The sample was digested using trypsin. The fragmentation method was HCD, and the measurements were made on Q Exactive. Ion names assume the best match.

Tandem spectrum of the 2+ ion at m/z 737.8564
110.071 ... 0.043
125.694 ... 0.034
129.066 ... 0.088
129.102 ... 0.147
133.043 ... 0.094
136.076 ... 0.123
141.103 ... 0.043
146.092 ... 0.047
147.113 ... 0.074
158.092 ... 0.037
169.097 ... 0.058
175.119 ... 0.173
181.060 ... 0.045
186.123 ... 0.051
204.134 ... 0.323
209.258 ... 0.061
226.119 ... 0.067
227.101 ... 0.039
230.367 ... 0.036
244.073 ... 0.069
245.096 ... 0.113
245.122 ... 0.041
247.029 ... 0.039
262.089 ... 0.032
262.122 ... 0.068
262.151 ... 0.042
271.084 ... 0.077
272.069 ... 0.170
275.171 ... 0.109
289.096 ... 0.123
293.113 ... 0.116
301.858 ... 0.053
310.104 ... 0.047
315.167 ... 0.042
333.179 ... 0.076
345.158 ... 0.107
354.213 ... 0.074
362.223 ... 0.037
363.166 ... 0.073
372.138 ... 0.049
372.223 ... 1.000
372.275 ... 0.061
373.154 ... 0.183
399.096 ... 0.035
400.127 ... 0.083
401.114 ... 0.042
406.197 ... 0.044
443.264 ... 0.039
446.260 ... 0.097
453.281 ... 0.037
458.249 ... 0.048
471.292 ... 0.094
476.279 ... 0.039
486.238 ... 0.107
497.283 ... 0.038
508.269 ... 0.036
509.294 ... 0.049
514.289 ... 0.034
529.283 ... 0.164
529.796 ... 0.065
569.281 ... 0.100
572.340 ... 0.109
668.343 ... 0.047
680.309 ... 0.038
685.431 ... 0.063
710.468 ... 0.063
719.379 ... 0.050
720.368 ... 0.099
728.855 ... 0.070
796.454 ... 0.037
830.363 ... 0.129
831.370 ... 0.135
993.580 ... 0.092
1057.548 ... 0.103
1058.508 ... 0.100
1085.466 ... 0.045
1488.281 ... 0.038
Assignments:
129.102: y1-H2O+
133.043: imm. C(cam)
147.113: y1+
186.123: y2-H2O+
204.134: y2+
226.119: int(PAG)
271.084: b2-H2O+
272.069: b2-NH3+
275.171: y3+
289.096: b2+
354.213: y4-H2O+
372.223: y4+
373.154: int(PM[Oxidation]Q)
400.127: b3-H2O+
401.114: b3-NH3+
471.292: y5+
486.238: int(PM[Oxidation]QL)
529.283: y10++
572.340: y6+
728.855: p-H2O++
796.454: y8-NH3+
1085.466: b9-H2O+
Top hit: QC[Carbamidomethyl]EPM[Oxidation]QLTVPAGK, almost certain
Theoretical neutral mass: 1473.6956 Da; Backbone bonds with an ion: 8 of 12; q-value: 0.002; Neutral mass: 1473.698 Da; Residues whose order the peaks leave open: Q1-C2, P4-L7